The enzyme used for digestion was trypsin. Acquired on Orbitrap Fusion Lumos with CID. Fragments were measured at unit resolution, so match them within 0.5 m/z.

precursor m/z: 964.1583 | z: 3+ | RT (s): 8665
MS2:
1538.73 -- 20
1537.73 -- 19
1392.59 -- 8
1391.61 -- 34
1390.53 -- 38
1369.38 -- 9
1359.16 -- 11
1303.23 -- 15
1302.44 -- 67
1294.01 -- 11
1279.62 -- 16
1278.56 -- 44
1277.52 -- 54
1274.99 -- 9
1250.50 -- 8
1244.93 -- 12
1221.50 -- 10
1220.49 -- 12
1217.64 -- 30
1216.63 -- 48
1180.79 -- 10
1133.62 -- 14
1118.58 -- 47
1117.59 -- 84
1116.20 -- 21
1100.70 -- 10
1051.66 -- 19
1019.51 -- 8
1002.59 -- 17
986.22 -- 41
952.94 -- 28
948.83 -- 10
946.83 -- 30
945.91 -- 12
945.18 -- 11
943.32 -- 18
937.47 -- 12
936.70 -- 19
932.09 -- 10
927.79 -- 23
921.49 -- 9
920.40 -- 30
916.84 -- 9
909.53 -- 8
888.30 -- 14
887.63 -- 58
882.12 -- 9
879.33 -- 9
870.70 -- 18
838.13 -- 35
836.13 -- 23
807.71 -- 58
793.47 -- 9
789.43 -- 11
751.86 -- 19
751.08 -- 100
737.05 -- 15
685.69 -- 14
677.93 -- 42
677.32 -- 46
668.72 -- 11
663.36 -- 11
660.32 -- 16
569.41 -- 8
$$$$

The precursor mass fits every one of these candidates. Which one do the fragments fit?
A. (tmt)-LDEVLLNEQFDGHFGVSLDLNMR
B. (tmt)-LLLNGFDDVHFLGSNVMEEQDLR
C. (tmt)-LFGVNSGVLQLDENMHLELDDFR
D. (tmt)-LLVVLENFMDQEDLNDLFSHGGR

B
b and y ions with a match: 4 for A, 30 for B, 5 for C and 7 for D.

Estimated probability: 0.99
Fragment assignments: b(3) (569.41), y(5) (660.32), b(10) 2+ (677.32), b(11) 2+ (751.08), y(6) (789.43), b(12) 2+ (807.71), b(13) 2+ (836.13), y(14) 2+ (838.13), y(15) 2+ or b(6) (887.63), y(7) (920.40), y(7) 13C (921.49), b(15) 2+ (936.70), y(16) 2+ (945.18), b(16) 2+ (986.22), b(7) or y(17) 2+ (1002.59), y(8) (1019.51), b(17) 2+ (1051.66), b(18) 2+ (1116.20), b(8) (1117.59), b(8) 13C (1118.58), y(9) (1133.62), b(19) 2+ (1180.79), b(9) (1216.63), b(9) 13C (1217.64), y(10) (1220.49), y(10) 13C (1221.50), b(20) 2+ (1244.93), y(11) (1277.52), y(11) 13C (1278.56), b(21) 2+ (1302.44), b(22) 2+ (1359.16), y(12) (1390.53), y(12) 13C (1391.61), y(13) (1537.73), y(13) 13C (1538.73)